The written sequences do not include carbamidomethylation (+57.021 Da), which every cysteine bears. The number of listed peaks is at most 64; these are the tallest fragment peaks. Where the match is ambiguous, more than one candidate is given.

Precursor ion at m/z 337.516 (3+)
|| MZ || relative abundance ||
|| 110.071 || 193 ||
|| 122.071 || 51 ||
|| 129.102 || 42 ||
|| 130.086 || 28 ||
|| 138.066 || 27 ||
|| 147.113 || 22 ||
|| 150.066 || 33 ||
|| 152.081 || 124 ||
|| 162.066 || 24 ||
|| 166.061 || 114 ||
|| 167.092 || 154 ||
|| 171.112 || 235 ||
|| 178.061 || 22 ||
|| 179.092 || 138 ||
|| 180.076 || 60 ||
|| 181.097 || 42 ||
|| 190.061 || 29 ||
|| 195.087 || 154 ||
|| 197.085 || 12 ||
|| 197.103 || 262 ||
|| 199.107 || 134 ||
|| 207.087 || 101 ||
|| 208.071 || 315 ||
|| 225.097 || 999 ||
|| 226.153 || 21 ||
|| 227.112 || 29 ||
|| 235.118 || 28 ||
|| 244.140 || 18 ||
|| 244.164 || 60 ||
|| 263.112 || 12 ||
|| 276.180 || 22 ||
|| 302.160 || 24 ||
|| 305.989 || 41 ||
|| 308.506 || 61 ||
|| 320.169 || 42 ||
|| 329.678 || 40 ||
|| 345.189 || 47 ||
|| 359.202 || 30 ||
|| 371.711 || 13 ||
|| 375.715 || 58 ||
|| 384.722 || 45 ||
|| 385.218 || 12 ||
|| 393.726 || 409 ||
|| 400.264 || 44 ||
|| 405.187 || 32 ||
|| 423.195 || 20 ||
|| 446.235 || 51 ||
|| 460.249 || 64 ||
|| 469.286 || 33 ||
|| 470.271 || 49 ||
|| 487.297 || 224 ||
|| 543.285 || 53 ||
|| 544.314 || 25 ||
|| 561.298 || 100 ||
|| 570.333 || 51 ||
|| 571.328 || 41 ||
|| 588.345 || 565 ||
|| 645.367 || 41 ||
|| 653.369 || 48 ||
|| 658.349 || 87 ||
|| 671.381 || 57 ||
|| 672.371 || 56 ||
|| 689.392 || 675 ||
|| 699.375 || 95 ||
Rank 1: SHPTTSRPK [0.99]
Modifications: none
Matched intensity: 69%
From protein: SH3 domain-containing kinase-binding protein 1 (SH3KBP1, Q96B97)
Species: Homo sapiens
Measured neutral mass: 1009.526 Da
Order not shown by the fragments: none
Assigned peaks:
m/z 110.071: immonium H
m/z 129.102: y1-H2O
m/z 130.086: y1-NH3
m/z 147.113: y1
m/z 171.112: int(PT-CO)
m/z 181.097: int(PT-H2O)
m/z 197.103: a2
m/z 199.107: int(PT)
m/z 207.087: b2-H2O
m/z 225.097: b2
m/z 226.153: y2-H2O
m/z 235.118: int(HP)
m/z 244.140: int(SR)
m/z 244.164: y2
m/z 308.506: y8^3
m/z 345.189: int(TSR)
m/z 384.722: y7-H2O^2
m/z 393.726: y7^2
m/z 400.264: y3
m/z 405.187: b4-H2O
m/z 423.195: b4
m/z 446.235: int(TTSR)
m/z 469.286: y4-H2O
m/z 470.271: y4-NH3
m/z 487.297: y4
m/z 543.285: int(PTTSR)
m/z 570.333: y5-H2O
m/z 588.345: y5
m/z 671.381: y6-H2O
m/z 672.371: y6-NH3
m/z 689.392: y6

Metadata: The sample is from Homo sapiens. Fragmentation was done with HCD.